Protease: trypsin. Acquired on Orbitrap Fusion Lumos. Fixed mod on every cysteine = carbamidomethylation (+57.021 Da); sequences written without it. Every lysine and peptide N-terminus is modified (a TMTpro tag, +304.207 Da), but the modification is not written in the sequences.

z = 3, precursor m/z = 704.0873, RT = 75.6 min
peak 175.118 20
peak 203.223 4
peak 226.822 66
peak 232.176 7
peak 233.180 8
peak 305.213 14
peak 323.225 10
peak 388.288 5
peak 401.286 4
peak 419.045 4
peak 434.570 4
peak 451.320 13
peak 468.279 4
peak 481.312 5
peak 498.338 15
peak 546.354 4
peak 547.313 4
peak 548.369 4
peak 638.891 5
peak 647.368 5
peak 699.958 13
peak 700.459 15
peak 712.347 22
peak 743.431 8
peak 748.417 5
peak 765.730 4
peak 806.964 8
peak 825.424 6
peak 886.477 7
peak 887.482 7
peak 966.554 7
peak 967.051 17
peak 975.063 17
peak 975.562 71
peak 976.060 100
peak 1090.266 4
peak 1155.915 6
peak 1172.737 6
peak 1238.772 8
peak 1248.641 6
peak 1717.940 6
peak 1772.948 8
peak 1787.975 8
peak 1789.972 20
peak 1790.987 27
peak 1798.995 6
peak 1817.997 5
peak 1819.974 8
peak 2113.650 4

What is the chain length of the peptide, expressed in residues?
12 residues.

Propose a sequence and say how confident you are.
YEDLLNKQPLLR, almost certain, 99%

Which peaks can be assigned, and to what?
175.118 y1; 305.213 cleaved tag; 401.286 y3; 468.279 b1; 481.312 y4-17; 498.338 y4; 699.958 y9^2; 700.459 y9^2+i; 712.347 b3; 806.964 b8^2; 825.424 b4; 1172.737 y7

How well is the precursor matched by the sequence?
Compared with the calculated m/z (704.0887), the error amounts to -2.0 ppm.

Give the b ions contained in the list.
b1, b3, b4 and b8.